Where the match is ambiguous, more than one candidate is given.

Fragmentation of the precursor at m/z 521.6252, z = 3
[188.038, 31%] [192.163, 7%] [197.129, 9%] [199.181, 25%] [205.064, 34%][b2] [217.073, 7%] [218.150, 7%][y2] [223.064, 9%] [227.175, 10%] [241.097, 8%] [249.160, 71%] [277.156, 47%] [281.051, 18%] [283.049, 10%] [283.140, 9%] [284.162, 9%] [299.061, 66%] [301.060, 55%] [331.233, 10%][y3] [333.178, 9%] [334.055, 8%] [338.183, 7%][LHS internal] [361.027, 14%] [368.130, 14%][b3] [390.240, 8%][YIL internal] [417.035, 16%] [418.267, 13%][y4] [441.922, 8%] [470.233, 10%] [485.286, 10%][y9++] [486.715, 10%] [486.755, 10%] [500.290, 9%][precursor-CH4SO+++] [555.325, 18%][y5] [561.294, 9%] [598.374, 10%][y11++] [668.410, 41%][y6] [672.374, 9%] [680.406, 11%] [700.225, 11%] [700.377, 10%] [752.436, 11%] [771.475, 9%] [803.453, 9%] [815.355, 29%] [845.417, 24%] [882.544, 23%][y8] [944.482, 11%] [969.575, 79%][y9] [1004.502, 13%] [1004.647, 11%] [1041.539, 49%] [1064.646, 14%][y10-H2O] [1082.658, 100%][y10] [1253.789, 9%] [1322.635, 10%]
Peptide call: GM(ox)YILSTILHSLAK (0.99)
Elemental formula: C71H119N17O20S
Error: -0.0 ppm
Bond coverage: 10 of 13
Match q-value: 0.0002
Protein match: Midasin (MDN1, Q12019)
Position in protein: 4027-4040
Protein's organism: Saccharomyces cerevisiae
Neutral mass: 1561.854 Da
Stretches of unproven order: G1-M2, T7-I8, A13-K14

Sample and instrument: Sample from Saccharomyces cerevisiae. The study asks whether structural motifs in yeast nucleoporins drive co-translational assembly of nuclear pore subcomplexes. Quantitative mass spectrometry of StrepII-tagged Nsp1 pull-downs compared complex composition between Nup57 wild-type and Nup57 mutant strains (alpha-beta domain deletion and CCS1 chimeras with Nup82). Conditions of this sample: material: affinity pull-down eluate. The proteins were cleaved with trypsin. Instrument of acquisition: Orbitrap Fusion Lumos. Peaks come from MaxQuant's processed lists, in which most multiply charged fragments are given as 1+.